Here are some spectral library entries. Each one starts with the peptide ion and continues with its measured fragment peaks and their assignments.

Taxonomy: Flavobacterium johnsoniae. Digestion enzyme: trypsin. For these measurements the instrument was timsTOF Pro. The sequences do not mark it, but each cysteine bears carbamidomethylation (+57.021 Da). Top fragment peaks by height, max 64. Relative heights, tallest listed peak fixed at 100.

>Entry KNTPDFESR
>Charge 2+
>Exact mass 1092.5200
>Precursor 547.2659
204.132:3%
243.146:2% b2
262.151:2% y2
314.087:3%
340.158:2%
344.190:4% b3
370.069:3%
394.090:4%
461.139:2%
466.231:7%
494.162:3%
507.171:9%
517.182:5%
525.262:3%
529.709:2%
530.240:8%
537.690:5%
538.203:16%
581.139:2%
581.250:2%
583.137:3%
636.287:2%
637.314:3%
638.275:3%
641.161:2%
656.164:3%
660.184:2%
675.172:4%
682.313:3%
684.310:2%
686.194:3%
693.201:2%
705.200:2%
715.210:2%
732.213:3%
733.303:4% y6-NH3
750.250:3%
750.342:31% y6
795.326:2%
802.213:12%
804.390:2% a7
807.333:3%
820.257:2%
828.234:4%
832.390:2% b7
833.368:3% y7-H2O
846.274:8%
851.396:13% y7
859.239:3%
876.267:2%
880.306:3%
905.275:4%
920.278:2%
935.274:4%
947.419:2% y8-H2O
965.427:25% y8
995.330:5%
1005.298:5%
1007.356:10%
1031.360:27%
1049.360:19%
1051.364:8%
1076.517:19%
1093.522:100% prec
Conf.: 0.98

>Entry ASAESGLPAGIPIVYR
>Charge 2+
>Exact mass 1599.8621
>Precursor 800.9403
331.161:2% a4
338.150:4%
339.199:2%
359.155:2% b4
396.163:2%
398.206:3%
414.163:2%
427.228:7%
429.182:3%
440.219:2%
446.188:4% b5
458.220:8%
461.240:2%
468.200:4%
485.200:3% b6-H2O
487.250:2%
490.257:2%
503.210:8% b6
514.254:4%
527.245:7%
545.254:7%
552.282:3%
570.294:6%
580.274:4%
588.297:15% a7
598.285:21% b7-H2O
599.279:4%
616.296:28% b7
647.391:29% y5
652.252:2%
660.943:2%
713.355:2% b8
760.467:5% y6
773.369:3%
781.899:3%
784.378:4% b9
791.922:4% prec-H2O^2
817.498:7% y7
842.423:2%
910.964:2%
927.470:2%
950.442:4%
954.486:7% b11
959.449:7%
960.947:3%
985.582:100% y9
988.586:4%
1001.516:2%
1006.486:2%
1038.479:2%
1038.981:3%
1087.582:3%
1095.000:3%
1098.683:3% y10
1155.698:6% y11
1196.607:4%
1242.731:5% y12
1434.696:2%
1565.905:3%
1571.702:3%
1600.858:9%
1605.875:2%
1988.914:2%
2231.180:2%
Conf.: 0.99

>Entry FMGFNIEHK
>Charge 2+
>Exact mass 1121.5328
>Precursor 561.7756
203.121:8%
228.098:3%
251.125:11% a2
266.076:6%
266.159:5% y2-H2O
279.111:5% b2
284.171:4% y2
336.134:4% b3
363.158:3%
388.147:5%
394.205:3% y6^2
413.213:14% y3
422.722:7% y7^2
444.232:4%
450.192:8%
452.742:5%
455.209:6%
464.256:6%
489.242:7%
493.242:5%
505.262:3%
512.254:4%
526.310:4%
544.637:4%
563.646:4%
572.254:4%
591.308:5%
623.319:5% y5-NH3
624.322:18%
625.208:3%
630.335:3%
634.323:5%
640.344:20% y5
670.316:5%
682.301:6%
692.306:3%
698.329:8%
701.641:5%
710.337:6% b6
716.331:10%
729.370:4%
737.396:13%
753.303:6%
758.321:4%
759.001:4%
766.424:5%
773.424:3%
787.421:8% y6
794.425:42%
797.507:5%
826.420:14% y7-H2O
844.426:100% y7
863.391:4%
905.464:3%
913.560:4%
915.437:4%
920.909:8%
941.496:3%
975.473:38% y8
1051.947:7%
1088.491:8%
1122.546:14%
1456.729:14%
1986.838:10%
Conf.: 0.99

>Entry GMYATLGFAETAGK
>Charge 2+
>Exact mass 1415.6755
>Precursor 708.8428
293.136:5%
302.135:3% int(AET)
318.152:5%
327.188:4%
352.135:14% b3
361.134:3%
376.219:4% y4
385.186:5%
403.226:4%
411.207:3%
423.168:9% b4
432.226:4%
449.200:3% int(FAET)
459.264:3%
461.194:4%
490.254:11%
492.237:4%
497.226:4%
505.253:8% y5
506.223:17%
524.217:9% b5
544.276:5%
548.248:8%
549.338:3%
552.245:3%
561.300:4%
563.260:6%
566.277:4%
576.298:21% y6
591.308:3%
601.300:5%
609.309:5% a6
614.818:5% y12^2
619.288:13% b6-H2O
637.300:4% b6
639.297:3%
641.295:4%
672.335:5%
676.307:11% b7-H2O
684.314:3%
687.798:3%
690.835:4%
699.836:4% prec-H2O^2
700.342:14%
723.366:24% y7
749.371:4%
762.381:8% y8-H2O
780.391:100% y8
782.389:7%
815.300:4%
875.460:4% y9-H2O
893.469:36% y9
895.387:3%
909.388:3%
961.370:3%
971.464:3%
976.495:3% y10-H2O
994.517:52% y10
1065.556:12% y11
1067.582:6%
1079.493:3%
1183.592:6%
1210.605:10% y12-H2O
1228.624:8% y12
Conf.: 0.99

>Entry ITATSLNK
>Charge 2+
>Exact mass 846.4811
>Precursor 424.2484
242.113:6%
260.128:3%
261.156:22% y2
272.127:3%
277.107:3%
309.172:3%
311.193:5%
315.171:3%
324.116:3%
325.623:3%
328.169:3%
339.175:7%
342.206:5%
343.165:9%
345.221:7%
355.200:10%
357.180:5%
361.169:3% int(TATS)
373.496:4%
374.241:14% y3
382.196:5%
395.507:3%
397.154:5%
399.859:4%
413.206:5%
426.234:5%
438.240:6%
456.245:14% b5-H2O
461.273:14% y4
466.220:4%
469.174:6%
470.235:7%
492.179:4%
524.229:4%
535.242:5%
552.286:8%
554.288:7%
562.319:58% y5
564.246:6%
568.250:6%
572.299:9%
577.261:12%
599.320:5%
603.395:7%
610.224:9%
615.347:14% y6-H2O
618.355:4%
633.357:83% y6
673.346:5%
690.378:4%
700.379:3%
714.427:4%
716.398:16% y7-H2O
718.407:4%
732.436:3%
733.436:5%
734.405:100% y7
744.396:3%
955.385:8%
1002.370:11%
1078.470:14%
1084.436:11%
1089.556:5%
1096.484:12%
Conf.: 0.99